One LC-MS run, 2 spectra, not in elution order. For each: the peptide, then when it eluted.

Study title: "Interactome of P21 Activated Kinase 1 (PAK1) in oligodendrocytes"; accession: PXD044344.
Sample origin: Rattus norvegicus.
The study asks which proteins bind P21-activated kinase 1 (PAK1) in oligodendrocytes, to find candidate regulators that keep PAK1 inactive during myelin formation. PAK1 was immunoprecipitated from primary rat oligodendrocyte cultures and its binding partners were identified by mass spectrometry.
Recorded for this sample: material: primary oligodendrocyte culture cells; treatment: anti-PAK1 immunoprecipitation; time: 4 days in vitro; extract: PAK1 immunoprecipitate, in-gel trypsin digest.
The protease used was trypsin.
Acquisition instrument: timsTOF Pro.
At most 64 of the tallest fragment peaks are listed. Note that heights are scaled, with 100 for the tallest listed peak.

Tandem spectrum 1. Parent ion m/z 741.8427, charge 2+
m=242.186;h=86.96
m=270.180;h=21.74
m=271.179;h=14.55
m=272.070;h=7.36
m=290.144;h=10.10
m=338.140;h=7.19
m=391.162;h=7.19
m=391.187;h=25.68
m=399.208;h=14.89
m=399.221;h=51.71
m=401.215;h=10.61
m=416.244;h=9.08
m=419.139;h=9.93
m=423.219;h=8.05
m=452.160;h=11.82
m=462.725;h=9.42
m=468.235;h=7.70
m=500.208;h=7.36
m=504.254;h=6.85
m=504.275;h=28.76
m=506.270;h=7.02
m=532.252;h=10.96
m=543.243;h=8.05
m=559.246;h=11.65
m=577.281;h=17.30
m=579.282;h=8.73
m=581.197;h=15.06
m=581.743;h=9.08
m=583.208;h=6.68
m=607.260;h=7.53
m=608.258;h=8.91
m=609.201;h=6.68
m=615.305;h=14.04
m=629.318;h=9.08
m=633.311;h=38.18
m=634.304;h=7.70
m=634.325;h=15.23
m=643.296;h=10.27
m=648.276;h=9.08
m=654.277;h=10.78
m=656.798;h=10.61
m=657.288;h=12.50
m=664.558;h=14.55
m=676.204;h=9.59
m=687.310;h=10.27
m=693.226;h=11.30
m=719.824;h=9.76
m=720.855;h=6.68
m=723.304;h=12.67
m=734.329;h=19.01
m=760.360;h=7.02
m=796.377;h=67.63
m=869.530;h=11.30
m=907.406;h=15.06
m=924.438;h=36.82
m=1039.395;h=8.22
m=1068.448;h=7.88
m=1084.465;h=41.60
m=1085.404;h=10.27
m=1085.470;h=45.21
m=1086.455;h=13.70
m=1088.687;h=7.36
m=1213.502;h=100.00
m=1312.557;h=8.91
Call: (cam)-LVEC(cam)QYELTDR (probable)
Assigned peaks: 1213.502 y9, 242.186 a2, 796.377 y6, 399.221 b3, 1085.470 y8 13C, 1084.465 y8, 633.311 y5, 924.438 y7, 504.275 y4, 391.187 y3, 270.180 b2, 581.197 int(EC(cam)QY), 907.406 y7-NH3, 615.305 y5-H2O, 452.160 int(C(cam)QY), 559.246 b4, 656.798 y10²⁺, 687.310 b5, 290.144 y2, 462.725 y7²⁺, 648.276 y10-NH3²⁺, 1312.557 y10, 607.260 y9²⁺
Recorded at 25.2 min

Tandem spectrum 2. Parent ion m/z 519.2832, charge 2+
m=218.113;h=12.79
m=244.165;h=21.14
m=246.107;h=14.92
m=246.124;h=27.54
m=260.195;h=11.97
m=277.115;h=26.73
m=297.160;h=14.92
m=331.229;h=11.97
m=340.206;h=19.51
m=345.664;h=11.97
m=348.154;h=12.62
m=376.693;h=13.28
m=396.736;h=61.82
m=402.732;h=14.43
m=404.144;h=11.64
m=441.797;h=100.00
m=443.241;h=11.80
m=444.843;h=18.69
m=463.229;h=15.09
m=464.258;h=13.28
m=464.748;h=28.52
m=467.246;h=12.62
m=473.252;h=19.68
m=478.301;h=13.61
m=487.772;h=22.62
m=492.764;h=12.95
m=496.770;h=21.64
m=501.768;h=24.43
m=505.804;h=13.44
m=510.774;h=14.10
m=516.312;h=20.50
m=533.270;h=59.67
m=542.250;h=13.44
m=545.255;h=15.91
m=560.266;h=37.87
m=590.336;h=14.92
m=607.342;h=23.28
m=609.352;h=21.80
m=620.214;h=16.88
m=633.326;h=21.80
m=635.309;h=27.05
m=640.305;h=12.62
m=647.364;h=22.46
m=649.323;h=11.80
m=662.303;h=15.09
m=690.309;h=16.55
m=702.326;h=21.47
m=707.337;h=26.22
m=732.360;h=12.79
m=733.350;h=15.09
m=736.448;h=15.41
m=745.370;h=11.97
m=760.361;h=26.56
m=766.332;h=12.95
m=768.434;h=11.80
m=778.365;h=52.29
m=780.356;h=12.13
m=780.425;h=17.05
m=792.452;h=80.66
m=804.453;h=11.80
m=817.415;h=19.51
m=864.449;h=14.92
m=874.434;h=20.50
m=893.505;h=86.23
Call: (cam)-STGKEFALK (probable)
Assigned peaks: 893.505 y8, 792.452 y7, 396.736 y7²⁺, 778.365 b7, 560.266 b5, 760.361 b7-H2O, 707.337 b6, 607.342 y5, 874.434 b8-NH3, 690.309 b6-NH3, 246.107 b2, 510.774 parent-NH3²⁺, 478.301 y4, 542.250 b5-H2O, 218.113 a2, 348.154 int(EFA), 260.195 y2, 331.229 y3
Recorded at 12.6 min